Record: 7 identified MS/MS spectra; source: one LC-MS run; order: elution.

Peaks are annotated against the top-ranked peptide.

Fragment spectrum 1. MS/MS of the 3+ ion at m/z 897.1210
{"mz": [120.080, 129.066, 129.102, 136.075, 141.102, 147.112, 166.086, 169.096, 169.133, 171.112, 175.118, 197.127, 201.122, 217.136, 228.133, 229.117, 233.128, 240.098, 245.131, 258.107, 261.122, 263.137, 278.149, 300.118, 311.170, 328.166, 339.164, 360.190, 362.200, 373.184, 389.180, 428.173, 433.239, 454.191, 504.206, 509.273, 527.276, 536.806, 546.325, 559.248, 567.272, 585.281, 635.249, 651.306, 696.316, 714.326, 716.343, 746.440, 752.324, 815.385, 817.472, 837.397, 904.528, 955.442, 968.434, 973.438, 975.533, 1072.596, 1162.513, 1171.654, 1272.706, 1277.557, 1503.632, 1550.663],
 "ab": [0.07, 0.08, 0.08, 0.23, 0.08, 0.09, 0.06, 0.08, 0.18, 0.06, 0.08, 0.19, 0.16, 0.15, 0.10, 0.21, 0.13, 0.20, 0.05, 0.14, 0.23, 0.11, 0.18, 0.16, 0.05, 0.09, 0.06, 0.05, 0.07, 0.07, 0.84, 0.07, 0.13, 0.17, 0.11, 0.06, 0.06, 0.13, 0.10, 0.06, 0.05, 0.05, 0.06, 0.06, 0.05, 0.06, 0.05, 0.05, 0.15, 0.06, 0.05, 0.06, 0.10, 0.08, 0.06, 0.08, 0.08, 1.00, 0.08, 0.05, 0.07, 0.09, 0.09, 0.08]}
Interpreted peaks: 147.11 = y1+ +K | 362.20 = y3+ +SQ | 433.24 = y4+ +A | 546.33 = y5+ +L | 746.44 = y7+ +SL | 817.47 = y8+ +A | 975.53 = y10+ +AS | 1072.60 = y11+ +P | 536.81 = y11++ | 1171.65 = y12+ +V | 1272.71 = y13+ +T | 258.11 = b2+ +EQ | 585.28 = b5+ +VDL | 714.33 = b6+ +E | 815.39 = b7+ +T | 973.44 = b9+ +SA | 129.10 = y1-H2O+ | 240.10 = b2-H2O+ | 339.16 = b3-H2O+ | 454.19 = b4-H2O+ | 567.27 = b5-H2O+ | 696.32 = b6-H2O+ | 955.44 = b9-H2O+ | 527.28 = internal PASASL
Best match: EQVDLETSAVQSETVPASASLLASQK isolated at M+1
Probability correct: 99%
PTMs: none
Theoretical neutral mass: 2687.3501 Da
Cleavages seen: 15 of 25
Species: Mus musculus
Residues the ladder does not order: E1-Q2, V3-L5, S8-A9, V10-E13, A17-S18, S20-L21, S24-Q25

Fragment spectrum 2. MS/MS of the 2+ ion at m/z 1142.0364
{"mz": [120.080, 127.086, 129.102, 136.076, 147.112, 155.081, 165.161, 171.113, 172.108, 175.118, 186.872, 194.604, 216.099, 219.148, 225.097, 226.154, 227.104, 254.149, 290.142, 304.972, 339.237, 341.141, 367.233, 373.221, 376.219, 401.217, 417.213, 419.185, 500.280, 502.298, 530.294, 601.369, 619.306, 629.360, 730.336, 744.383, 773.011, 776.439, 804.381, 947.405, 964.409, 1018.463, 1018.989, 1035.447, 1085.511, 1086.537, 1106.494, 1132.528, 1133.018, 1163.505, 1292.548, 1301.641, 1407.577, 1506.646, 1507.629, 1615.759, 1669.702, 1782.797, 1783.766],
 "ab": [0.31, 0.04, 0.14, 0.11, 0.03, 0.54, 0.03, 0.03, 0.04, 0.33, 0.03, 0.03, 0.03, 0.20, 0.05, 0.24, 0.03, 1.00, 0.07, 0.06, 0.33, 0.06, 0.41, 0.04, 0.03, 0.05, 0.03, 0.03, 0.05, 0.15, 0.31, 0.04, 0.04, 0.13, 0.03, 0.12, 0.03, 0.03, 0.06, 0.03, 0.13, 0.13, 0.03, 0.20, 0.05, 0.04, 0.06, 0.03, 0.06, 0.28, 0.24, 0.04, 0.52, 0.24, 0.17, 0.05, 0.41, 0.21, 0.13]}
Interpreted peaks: 175.12 = y1+ +R | 290.14 = y2+ +D | 419.19 = y3+ +E | 619.31 = y5+ +SL | 804.38 = y7+ +GQ | 964.41 = y8+ +C[+57.0215] | 1035.45 = y9+ +A | 1106.49 = y10+ +A | 1163.51 = y11+ +G | 1292.55 = y12+ +E | 1407.58 = y13+ +D | 1506.65 = y14+ +V | 1669.70 = y15+ +Y | 1782.80 = y16+ +I | 1018.46 = y19++ +PGV | 401.22 = b4+ | 500.28 = b5+ +V | 776.44 = b7+ +IY | 730.34 = y6-NH3+ | 219.15 = a2+ | 373.22 = a4+ | 1132.53 = prec-H2O++ | 1133.02 = prec-NH3++ | 127.09 = internal PG-CO | 155.08 = internal PG | 254.15 = internal VPG | 367.23 = internal PGVI | 376.22 = internal VIY | 530.29 = internal PGVIY | 629.36 = internal PGVIYV | 120.08 = imm F | 136.08 = imm Y
Best match: FVPGVIYVDEGAAC[+57.0215]GQSLEDR isolated at M+1
Probability correct: 99%
PTMs: carbamidomethylation on C14
Theoretical neutral mass: 2281.0685 Da
Cleavages seen: 16 of 20
Species: Mus musculus
Residues the ladder does not order: F1-V2, P3-G4, G15-Q16, S17-L18

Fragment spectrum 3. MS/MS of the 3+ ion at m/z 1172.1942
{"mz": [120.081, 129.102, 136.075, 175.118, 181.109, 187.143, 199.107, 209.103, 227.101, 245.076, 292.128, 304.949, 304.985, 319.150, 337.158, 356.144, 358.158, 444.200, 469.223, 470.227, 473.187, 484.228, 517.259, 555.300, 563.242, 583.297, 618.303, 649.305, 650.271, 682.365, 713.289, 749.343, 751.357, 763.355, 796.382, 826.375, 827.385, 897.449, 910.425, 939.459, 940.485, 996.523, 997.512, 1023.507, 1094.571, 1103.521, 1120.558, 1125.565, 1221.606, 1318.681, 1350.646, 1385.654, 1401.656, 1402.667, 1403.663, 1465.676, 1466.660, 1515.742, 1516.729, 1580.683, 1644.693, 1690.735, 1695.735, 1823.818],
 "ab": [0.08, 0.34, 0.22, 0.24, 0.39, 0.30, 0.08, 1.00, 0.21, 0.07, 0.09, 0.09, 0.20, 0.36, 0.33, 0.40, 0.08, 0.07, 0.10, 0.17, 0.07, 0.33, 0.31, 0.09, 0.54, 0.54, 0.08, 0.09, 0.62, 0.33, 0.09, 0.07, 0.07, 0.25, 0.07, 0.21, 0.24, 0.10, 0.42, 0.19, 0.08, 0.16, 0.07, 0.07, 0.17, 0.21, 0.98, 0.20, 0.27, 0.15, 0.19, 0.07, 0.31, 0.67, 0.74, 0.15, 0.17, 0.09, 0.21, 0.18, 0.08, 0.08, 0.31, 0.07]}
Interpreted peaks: 175.12 = y1+ +R | 563.24 = y4+ +PC[+57.0215]M | 650.27 = y5+ +S | 763.36 = y6+ +L | 910.43 = y7+ +F | 1023.51 = y8+ +I | 1120.56 = y9+ +P | 1221.61 = y10+ +T | 1350.65 = y11+ +E | 1465.68 = y12+ +D | 1695.74 = y14+ +DD | 1823.82 = y15+ +K | 209.10 = b2+ +HA | 337.16 = b3+ +Q | 484.23 = b4+ +F | 583.30 = b5+ +V | 682.37 = b6+ +V | 897.45 = b8+ +SQ | 996.52 = b9+ +V | 1125.57 = b10+ +E | 1103.52 = y9-NH3+ | 319.15 = b3-H2O+ | 181.11 = a2+ | 555.30 = a5+ | 199.11 = internal TP | 245.08 = internal DE | 120.08 = imm F | 136.08 = imm Y
Best match: HAQFVVSQVESYDEAKDDDETPIFLSPC[+57.0215]MR isolated at M+1
Probability correct: 99%
PTMs: carbamidomethylation on C28
Theoretical neutral mass: 3512.5864 Da
Cleavages seen: 20 of 29
Species: Mus musculus
Residues the ladder does not order: H1-A2, S7-Q8, S11-A15, P27-M29

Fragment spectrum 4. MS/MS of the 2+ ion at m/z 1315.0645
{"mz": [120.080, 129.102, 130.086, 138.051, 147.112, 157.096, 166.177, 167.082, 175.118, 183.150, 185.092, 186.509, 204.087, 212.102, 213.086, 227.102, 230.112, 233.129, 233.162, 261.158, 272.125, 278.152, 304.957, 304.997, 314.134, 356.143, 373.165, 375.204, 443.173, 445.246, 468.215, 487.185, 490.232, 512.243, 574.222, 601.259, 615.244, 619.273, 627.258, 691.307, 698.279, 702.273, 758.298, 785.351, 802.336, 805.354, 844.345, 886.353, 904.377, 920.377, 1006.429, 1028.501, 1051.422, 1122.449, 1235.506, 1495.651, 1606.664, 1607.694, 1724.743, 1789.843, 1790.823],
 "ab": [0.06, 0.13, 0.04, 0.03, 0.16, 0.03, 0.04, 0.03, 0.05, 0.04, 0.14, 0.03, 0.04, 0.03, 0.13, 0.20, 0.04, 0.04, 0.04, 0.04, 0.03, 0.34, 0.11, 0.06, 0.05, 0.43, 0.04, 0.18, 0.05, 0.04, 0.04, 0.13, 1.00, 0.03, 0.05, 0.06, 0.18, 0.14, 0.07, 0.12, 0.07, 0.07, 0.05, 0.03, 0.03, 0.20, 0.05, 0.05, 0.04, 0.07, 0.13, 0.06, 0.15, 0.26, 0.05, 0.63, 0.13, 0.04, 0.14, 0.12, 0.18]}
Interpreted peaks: 147.11 = y1+ +K | 278.15 = y2+ +M | 490.23 = y4+ +PD | 619.27 = y5+ +E | 805.35 = y6+ +W | 920.38 = y7+ +D | 1051.42 = y8+ +M | 1122.45 = y9+ +A | 1495.65 = y12+ +PYI | 1724.74 = y14+ +TQ | 904.38 = b8+ | 129.10 = y1-H2O+ | 130.09 = y1-NH3+ | 601.26 = y5-H2O+ | 185.09 = b2-H2O+ | 272.13 = b3-H2O+ | 627.26 = b6-H2O+ | 758.30 = b7-H2O+ | 886.35 = b8-H2O+ | 212.10 = internal QT-H2O | 213.09 = internal PD | 227.10 = internal PE | 230.11 = internal QT | 314.13 = internal SPE | 356.14 = internal PEE | 443.17 = internal SPEE | 445.25 = internal PYIA | 487.19 = internal PEEM | 615.24 = internal PEEMQ | 691.31 = internal PYIAMD
Best match: TTSPEEMQTQPYIAMDWEPDMK isolated at M+1
Probability correct: 90%
PTMs: none
Theoretical neutral mass: 2627.1230 Da
Cleavages seen: 10 of 21
Species: Mus musculus
Residues the ladder does not order: T1-Q8, T9-Q10, P11-I13, P19-D20

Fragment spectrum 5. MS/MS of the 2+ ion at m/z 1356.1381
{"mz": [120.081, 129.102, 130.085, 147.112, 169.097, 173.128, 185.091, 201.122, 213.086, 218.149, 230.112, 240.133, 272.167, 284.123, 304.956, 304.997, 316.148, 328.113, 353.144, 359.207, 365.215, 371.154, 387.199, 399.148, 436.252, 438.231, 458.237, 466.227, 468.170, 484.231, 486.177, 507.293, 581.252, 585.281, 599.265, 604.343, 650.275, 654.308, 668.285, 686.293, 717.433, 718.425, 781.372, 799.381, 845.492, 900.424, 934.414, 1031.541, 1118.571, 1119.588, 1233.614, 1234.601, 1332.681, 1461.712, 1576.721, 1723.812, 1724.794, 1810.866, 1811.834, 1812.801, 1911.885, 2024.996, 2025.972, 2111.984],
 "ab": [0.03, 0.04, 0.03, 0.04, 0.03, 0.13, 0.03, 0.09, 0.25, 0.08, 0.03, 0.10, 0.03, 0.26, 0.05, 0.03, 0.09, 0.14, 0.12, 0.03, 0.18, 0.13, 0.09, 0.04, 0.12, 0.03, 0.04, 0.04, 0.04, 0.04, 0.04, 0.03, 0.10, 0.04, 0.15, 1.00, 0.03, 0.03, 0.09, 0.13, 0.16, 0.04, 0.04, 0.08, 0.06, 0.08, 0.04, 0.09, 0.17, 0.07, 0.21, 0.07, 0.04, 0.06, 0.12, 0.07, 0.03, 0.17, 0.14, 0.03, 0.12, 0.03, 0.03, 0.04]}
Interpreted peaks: 147.11 = y1+ +K | 218.15 = y2+ +A | 365.22 = y3+ +F | 436.25 = y4+ +A | 507.29 = y5+ +A | 604.34 = y6+ +P | 717.43 = y7+ +L | 845.49 = y8+ +Q | 1031.54 = y10+ +GE | 1118.57 = y11+ +S | 1233.61 = y12+ +D | 1332.68 = y13+ +V | 1461.71 = y14+ +E | 1576.72 = y15+ +D | 1723.81 = y16+ +F | 1810.87 = y17+ +S | 1911.89 = y18+ +T | 2025.00 = y19+ +L | 2111.98 = y20+ +S | 201.12 = b2+ +SL | 316.15 = b3+ +D | 599.27 = b6+ +PDA | 686.29 = b7+ +S | 799.38 = b8+ +L | 900.42 = b9+ +T | 129.10 = y1-H2O+ | 130.09 = y1-NH3+ | 581.25 = b6-H2O+ | 668.29 = b7-H2O+ | 781.37 = b8-H2O+ | 173.13 = a2+ | 169.10 = internal PA | 185.09 = internal DP-CO | 213.09 = internal DP | 240.13 = internal PAA | 284.12 = internal PDA | 328.11 = internal DPD | 371.15 = internal PDAS | 387.20 = internal PAAF | 399.15 = internal DPDA | 458.24 = internal PAAFA | 585.28 = internal PDASLT | 120.08 = imm F
Best match: SLDPDASLTSFDEVDSGEQLPAAFAK isolated at M+1
Probability correct: 98%
PTMs: none
Theoretical neutral mass: 2709.2657 Da
Cleavages seen: 21 of 25
Species: Mus musculus
Residues the ladder does not order: S1-L2, P4-A6, G17-E18

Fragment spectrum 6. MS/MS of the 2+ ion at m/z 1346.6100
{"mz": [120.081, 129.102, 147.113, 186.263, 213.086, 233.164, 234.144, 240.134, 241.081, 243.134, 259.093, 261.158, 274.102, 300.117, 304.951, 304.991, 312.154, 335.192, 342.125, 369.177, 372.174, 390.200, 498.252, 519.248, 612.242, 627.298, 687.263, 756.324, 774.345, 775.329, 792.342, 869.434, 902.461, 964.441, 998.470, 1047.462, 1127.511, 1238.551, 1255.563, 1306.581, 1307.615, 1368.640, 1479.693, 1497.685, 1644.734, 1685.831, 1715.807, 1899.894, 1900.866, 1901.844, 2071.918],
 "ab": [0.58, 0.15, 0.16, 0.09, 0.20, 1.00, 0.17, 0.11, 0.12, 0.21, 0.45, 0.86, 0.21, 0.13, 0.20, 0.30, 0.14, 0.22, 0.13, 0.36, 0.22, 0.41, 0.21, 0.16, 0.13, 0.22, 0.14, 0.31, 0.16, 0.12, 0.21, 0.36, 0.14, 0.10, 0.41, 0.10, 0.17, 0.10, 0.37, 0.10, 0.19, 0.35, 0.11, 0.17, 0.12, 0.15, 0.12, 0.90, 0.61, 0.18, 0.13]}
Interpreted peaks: 147.11 = y1+ +K | 234.14 = y2+ +S | 335.19 = y3+ +T | 498.25 = y4+ +Y | 627.30 = y5+ +E | 869.43 = y7+ +LE | 998.47 = y8+ +E | 1127.51 = y9+ +E | 1255.56 = y10+ +Q | 1368.64 = y11+ +I | 1497.69 = y12+ +E | 1644.73 = y13+ +F | 1715.81 = y14+ +A | 1899.89 = y16+ +PS | 2071.92 = y18+ +GD | 261.16 = b2+ +FL | 390.20 = b3+ +E | 519.25 = b4+ +E | 792.34 = b7+ +TGD | 1047.46 = b10+ +PSA | 129.10 = y1-H2O+ | 1238.55 = y10-NH3+ | 1479.69 = y12-H2O+ | 774.35 = b7-H2O+ | 233.16 = a2+ | 213.09 = internal DP | 241.08 = internal EE-H2O | 243.13 = internal LE | 259.09 = internal EE | 274.10 = internal TGD | 300.12 = internal DPS | 372.17 = internal LEE | 120.08 = imm F
Best match: FLEETGDPSAFEIQEELEEYTSK isolated at M+1
Probability correct: 99%
PTMs: none
Theoretical neutral mass: 2690.2123 Da
Cleavages seen: 18 of 22
Residues the ladder does not order: F1-L2, G6-D7, P8-S9, L17-E18

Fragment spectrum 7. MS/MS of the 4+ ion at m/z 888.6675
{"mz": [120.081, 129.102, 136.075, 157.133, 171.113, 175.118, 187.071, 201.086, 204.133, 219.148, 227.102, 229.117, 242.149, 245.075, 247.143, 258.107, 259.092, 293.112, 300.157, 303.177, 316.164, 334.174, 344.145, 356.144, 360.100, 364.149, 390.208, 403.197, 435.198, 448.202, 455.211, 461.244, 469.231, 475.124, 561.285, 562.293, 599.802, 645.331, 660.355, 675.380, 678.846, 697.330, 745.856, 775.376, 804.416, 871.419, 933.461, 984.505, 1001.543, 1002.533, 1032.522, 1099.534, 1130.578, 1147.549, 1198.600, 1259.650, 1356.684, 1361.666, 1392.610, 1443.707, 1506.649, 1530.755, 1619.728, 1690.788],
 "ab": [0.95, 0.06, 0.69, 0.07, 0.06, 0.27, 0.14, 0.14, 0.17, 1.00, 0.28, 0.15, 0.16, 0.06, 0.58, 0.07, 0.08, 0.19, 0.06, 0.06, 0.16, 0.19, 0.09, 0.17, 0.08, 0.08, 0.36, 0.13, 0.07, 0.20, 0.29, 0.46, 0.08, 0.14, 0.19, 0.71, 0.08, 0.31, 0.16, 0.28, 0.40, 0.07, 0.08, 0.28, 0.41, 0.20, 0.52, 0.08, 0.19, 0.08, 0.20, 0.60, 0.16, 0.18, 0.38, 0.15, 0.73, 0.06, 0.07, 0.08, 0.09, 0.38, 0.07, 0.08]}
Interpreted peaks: 175.12 = y1+ +R | 303.18 = y2+ +Q | 390.21 = y3+ +S | 461.24 = y4+ +A | 562.29 = y5+ +T | 675.38 = y6+ +L | 804.42 = y7+ +E | 933.46 = y8+ +E | 1032.52 = y9+ +V | 1147.55 = y10+ +D | 1506.65 = y13+ +DDE | 1619.73 = y14+ +L | 435.20 = b3+ +DYR | 645.33 = b5+ +PI | 871.42 = b7+ +PE | 984.51 = b8+ +L | 1099.53 = b9+ +D | 1198.60 = b10+ +V | 599.80 = b10++ | 1361.67 = b11+ +Y | 745.86 = b12++ +E | 1690.79 = b14+ +AE | 171.11 = internal GL | 187.07 = internal EG | 201.09 = internal EA | 227.10 = internal PE | 229.12 = internal LD | 242.15 = internal GLA | 245.08 = internal DE | 258.11 = internal AEG | 259.09 = internal EE | 293.11 = internal YE | 344.15 = internal LDD | 360.10 = internal DDE | 364.15 = internal YEA | 455.21 = internal PELD | 136.08 = imm Y
Best match: DYRPIPELDVYEAEGLALDDEDVEELTASQR isolated at M+1
Probability correct: 99%
PTMs: none
Theoretical neutral mass: 3549.6635 Da
Cleavages seen: 21 of 30
Species: Mus musculus
Residues the ladder does not order: D1-R3, P4-I5, P6-E7, A13-E14, G15-A17, D19-E21

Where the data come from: Derived from Mus musculus. Sample conditions: material: male germ cells; fraction: fraction 1. Peptides were generated by digestion with trypsin. Fragment spectra were generated by HCD and measured on Q Exactive HF.